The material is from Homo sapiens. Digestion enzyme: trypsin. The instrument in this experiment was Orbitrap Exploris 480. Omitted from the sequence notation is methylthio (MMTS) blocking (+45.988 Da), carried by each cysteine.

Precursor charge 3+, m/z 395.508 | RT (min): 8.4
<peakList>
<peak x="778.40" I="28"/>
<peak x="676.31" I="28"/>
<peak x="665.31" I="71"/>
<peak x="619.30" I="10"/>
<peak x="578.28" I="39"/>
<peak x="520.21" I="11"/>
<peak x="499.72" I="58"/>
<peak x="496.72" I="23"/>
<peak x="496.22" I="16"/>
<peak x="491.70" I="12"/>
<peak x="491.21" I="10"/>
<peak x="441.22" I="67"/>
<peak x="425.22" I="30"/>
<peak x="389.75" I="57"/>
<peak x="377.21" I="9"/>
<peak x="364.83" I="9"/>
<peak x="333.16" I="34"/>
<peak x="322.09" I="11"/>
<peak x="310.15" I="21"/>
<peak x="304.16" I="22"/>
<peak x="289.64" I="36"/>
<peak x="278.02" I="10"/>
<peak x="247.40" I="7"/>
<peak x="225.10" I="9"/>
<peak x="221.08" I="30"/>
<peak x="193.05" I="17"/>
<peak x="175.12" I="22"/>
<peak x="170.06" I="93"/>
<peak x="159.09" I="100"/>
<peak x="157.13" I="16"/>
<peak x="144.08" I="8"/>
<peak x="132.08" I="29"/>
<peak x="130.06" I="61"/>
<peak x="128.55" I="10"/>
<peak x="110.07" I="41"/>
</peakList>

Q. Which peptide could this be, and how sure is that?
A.
1) WCALSHHER 99%

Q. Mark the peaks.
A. 175.12 y1+, 304.16 y2+, 441.22 y3+, 578.28 y4+, 289.64 y4++, 665.31 y5+, 333.16 y5++, 778.40 y6+, 425.22 y7++, 499.72 y8++, 520.21 b4+, 491.21 y8-NH3++, 225.10 SH internal, 110.07 imm H, 159.09 imm W, 491.70 y8-NH3++ M+1

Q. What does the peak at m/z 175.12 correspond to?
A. The ion at m/z 175.12 is y1+, corresponding to the last residue (R), charge 1+.

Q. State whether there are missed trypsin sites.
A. No, none.

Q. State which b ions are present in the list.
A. b4.

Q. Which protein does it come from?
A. Serotransferrin (TF, P02787), residues 363 to 371.